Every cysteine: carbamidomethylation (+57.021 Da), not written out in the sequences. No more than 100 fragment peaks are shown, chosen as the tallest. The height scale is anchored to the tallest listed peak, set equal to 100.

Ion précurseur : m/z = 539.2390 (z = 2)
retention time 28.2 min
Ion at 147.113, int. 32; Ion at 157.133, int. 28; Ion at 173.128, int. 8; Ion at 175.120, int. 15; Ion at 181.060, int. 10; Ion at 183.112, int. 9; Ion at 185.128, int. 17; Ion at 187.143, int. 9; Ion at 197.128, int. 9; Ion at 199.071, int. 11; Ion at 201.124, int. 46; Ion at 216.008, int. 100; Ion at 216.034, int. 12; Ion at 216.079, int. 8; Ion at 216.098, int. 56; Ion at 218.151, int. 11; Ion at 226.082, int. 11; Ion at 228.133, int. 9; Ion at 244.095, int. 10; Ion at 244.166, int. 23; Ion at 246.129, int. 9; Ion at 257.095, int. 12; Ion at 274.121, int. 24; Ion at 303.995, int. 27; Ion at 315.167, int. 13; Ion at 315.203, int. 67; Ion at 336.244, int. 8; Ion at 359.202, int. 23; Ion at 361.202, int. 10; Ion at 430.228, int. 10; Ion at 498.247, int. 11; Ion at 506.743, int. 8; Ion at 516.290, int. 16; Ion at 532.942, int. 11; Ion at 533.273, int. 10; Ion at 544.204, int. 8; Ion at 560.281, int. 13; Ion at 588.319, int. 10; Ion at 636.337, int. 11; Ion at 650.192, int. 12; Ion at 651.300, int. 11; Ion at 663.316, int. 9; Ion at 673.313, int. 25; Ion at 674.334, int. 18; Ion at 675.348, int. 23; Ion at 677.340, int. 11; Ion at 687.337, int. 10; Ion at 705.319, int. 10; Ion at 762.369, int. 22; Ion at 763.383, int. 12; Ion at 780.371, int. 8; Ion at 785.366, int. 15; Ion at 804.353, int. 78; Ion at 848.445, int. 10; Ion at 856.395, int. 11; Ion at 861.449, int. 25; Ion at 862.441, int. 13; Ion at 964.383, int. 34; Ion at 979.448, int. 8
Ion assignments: 147.113 is y1 +K, 218.151 is y2 +A, 315.203 is y3 +P, 430.228 is y4 +D, 673.313 is y6 +NE, 804.353 is y7 +M, 964.383 is y8 +C, 274.121 is b2 +IC, 201.124 is y2-NH3, 246.129 is a2
Candidates:
  ICMNEDPAK 0.99
Error: +0.4 ppm; Explained intensity: 31%; Protein match: Scaffold protein ILK (ILK, Q3SWY2); Protein positions: 427-435; Species: Bos taurus; Measured neutral mass: 1076.463 Da

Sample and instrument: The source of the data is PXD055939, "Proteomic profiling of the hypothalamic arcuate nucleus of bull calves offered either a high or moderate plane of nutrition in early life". Sample: Bos taurus. The sample: material: hypothalamic arcuate nucleus. The protein sample was treated with trypsin for digestion. Mass spectrometer: Q Exactive HF. Fragmentation method: HCD.